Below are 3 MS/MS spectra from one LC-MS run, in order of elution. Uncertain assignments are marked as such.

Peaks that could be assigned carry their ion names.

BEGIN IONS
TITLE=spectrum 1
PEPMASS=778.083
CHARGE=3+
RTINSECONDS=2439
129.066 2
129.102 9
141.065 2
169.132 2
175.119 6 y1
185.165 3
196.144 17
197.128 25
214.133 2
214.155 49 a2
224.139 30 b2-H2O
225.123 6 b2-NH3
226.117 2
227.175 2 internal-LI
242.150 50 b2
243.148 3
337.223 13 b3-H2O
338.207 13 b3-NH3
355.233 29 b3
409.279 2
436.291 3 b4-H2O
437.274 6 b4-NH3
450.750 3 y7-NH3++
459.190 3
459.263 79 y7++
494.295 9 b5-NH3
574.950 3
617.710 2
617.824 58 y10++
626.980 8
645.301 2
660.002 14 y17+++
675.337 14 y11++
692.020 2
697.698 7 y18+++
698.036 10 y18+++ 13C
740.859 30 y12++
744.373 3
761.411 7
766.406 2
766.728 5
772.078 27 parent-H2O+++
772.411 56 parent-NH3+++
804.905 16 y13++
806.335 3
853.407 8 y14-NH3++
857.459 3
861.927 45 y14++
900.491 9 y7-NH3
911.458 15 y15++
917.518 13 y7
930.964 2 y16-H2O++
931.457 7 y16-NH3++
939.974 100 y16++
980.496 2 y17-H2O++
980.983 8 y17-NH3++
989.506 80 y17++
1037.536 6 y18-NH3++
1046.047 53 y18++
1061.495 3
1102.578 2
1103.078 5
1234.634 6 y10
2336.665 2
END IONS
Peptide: QLIVGVNKMDSTEPPYSQK(me3)R
Assignment confidence: leaning, 80%
Observed mass: 2331.227 Da

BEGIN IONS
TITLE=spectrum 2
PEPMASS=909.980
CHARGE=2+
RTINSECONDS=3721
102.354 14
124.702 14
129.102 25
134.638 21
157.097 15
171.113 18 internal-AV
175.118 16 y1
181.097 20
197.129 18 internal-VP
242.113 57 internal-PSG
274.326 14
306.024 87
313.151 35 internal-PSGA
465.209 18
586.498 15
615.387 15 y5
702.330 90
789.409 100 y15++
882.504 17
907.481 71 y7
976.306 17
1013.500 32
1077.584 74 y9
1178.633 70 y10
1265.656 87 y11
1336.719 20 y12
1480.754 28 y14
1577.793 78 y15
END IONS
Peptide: AAVPSGASTGIYEALE(me)LR
Assignment confidence: leaning, 75%
Runners-up: AAVPSGASTGIYE(me)ALELR (doubtful, 10%)
Positional isomers that this scan does not fully resolve.
Observed mass: 1817.945 Da

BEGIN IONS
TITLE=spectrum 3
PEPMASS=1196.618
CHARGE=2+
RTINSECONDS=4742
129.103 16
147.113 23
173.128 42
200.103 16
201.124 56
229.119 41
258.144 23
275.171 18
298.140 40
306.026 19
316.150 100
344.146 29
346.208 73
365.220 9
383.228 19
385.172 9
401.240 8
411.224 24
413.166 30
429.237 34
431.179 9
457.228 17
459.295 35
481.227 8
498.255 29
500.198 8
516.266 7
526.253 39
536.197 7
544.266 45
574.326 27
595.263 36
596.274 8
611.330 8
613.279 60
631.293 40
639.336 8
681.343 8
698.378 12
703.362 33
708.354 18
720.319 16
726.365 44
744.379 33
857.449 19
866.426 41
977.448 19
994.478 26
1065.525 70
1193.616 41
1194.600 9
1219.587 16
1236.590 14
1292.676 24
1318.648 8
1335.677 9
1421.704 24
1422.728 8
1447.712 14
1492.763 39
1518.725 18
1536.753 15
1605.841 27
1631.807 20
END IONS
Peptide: unassigned
Observed mass: 2391.221 Da

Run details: The material is from Homo sapiens. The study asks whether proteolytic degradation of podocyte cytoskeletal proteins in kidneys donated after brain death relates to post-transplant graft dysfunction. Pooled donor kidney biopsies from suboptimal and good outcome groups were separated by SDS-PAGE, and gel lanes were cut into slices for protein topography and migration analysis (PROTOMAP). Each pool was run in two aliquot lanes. Recorded for this sample: run type: fraction series; material: kidney cortex biopsy, pooled; fraction: gel slice 14. Digestion of the proteins employed trypsin. The measurements were made on Q Exactive HF.